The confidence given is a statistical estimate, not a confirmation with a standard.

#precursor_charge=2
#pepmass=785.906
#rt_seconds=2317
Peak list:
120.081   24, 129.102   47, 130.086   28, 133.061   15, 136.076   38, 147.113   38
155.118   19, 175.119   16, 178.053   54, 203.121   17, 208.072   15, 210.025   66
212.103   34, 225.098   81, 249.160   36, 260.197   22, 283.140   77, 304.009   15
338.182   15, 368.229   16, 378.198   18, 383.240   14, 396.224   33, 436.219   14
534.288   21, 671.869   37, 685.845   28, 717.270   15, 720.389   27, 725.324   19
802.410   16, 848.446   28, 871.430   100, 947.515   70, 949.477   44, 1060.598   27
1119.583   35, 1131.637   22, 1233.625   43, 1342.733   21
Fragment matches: 949.477: y7, 1233.625: b11, 136.076: imm. Y, 1119.583: y9, 685.845: y11^2, 120.081: imm. F, 175.119: y1, 802.410: y6, 338.182: b3
Proposed peptide: LSHNGIFTLYSYR [99%]
Formula: C73H107N19O20
Share of listed intensity explained: 20%
Cleavages seen: 7 of 12
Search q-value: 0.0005
Precursor neutral mass: 1569.797 Da
Stretches of unproven order: L1-S2, G5-I6, T8-S11

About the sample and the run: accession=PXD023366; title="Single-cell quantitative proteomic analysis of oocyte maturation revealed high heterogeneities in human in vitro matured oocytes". Species of origin: Homo sapiens. Sample conditions: material: oocyte (single cell); time: metaphase II; treatment: in vivo maturation. The digest was prepared with trypsin. Which instrument and fragmentation? Q Exactive HF and HCD.